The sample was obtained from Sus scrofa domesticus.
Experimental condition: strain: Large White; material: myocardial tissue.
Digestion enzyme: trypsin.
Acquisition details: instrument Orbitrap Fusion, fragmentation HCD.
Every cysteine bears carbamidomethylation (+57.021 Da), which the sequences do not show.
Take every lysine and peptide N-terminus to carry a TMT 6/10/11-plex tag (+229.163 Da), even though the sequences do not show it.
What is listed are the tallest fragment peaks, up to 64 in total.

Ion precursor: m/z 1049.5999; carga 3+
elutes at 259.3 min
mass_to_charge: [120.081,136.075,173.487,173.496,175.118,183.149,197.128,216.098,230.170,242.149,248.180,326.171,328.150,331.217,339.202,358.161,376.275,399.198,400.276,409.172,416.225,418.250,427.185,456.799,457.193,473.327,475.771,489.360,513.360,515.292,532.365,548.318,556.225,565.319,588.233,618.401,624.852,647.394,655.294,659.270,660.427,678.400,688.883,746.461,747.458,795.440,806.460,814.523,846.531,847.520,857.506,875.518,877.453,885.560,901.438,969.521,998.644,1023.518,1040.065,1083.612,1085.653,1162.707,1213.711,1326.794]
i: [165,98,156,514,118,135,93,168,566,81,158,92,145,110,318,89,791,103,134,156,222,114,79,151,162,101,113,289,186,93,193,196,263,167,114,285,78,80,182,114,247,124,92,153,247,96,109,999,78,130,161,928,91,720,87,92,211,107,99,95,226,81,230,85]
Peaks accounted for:
ion	m/z
y1+	376.275
y2+	489.360
y3+	618.401
y5+	814.523
y6+	885.560
y7+	998.644
b2+	400.276
b3+	513.360
b4+	660.427
b5+	747.458
b6+	875.518
b8+	1085.653
b9+	1213.711
b10+	1326.794
b6-H2O+	857.506
a6+	847.520
int. PV	197.128
int. SQ	216.098
int. LQ	242.149
int. PVE	326.171
int. QPL	339.202
imm F	120.081
imm Y	136.075
intact tag	230.170
Proposed peptides:
- GILFSQPLQITNTQQSYIAPVELK: 0.99
Modified residues: only the fixed ones; Theoretical neutral mass: 3145.7793 Da; Precursor error: -0.4 ppm; Explained intensity: 58%; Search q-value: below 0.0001; Precursor neutral mass: 3145.778 Da
Probable second peptide in the scan: TSFIQYLLEQEVPGSR, 2+, precursor 1048.56. Ions: y1+ 175.118, y4+ 416.225, b2+ 418.250, y5+ 515.292, b3+ 565.319, b4+ 678.400, b5+ 806.460, y8+ 901.438, b6+ 969.521